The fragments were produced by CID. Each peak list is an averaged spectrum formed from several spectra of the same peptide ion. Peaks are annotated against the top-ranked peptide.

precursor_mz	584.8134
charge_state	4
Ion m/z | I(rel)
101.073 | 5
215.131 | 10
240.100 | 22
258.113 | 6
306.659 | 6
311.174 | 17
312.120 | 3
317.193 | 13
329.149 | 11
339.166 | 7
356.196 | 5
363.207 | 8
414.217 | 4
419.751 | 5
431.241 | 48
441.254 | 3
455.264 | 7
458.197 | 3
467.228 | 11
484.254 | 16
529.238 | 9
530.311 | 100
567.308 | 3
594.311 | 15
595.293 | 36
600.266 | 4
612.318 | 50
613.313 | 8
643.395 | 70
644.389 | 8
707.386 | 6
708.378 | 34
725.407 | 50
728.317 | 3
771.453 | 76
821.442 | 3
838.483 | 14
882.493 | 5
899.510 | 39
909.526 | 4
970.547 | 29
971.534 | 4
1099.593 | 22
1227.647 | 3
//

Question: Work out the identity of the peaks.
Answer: 317.193 is y3 +AAR, 431.241 is y4 +N, 530.311 is y5 +V, 643.395 is y6 +I, 771.453 is y7 +Q, 899.510 is y8 +Q, 970.547 is y9 +A, 1099.593 is y10 +E, 1227.647 is y11 +Q, 356.196 is b4, 484.254 is b5 +Q, 612.318 is b6 +Q, 725.407 is b7 +L, 838.483 is b8 +L, 909.526 is b9 +A, 414.217 is y4-NH3, 882.493 is y8-NH3, 339.166 is b4-NH3, 467.228 is b5-NH3, 594.311 is b6-H2O, 595.293 is b6-NH3, 707.386 is b7-H2O, 708.378 is b7-NH3, 101.073 is a1, 240.100 is internal EQ-H2O, 258.113 is internal EQ, 329.149 is internal AEQ, 441.254 is internal AQQI, 455.264 is internal QIVN, 458.197 is internal AEQE, 613.313 is b6 M+1, 644.389 is y6 M+1, 971.534 is y9 M+1

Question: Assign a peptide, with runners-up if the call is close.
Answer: QGGIQQLLAAEQEAQQIVNAAR
Estimated probability: 99%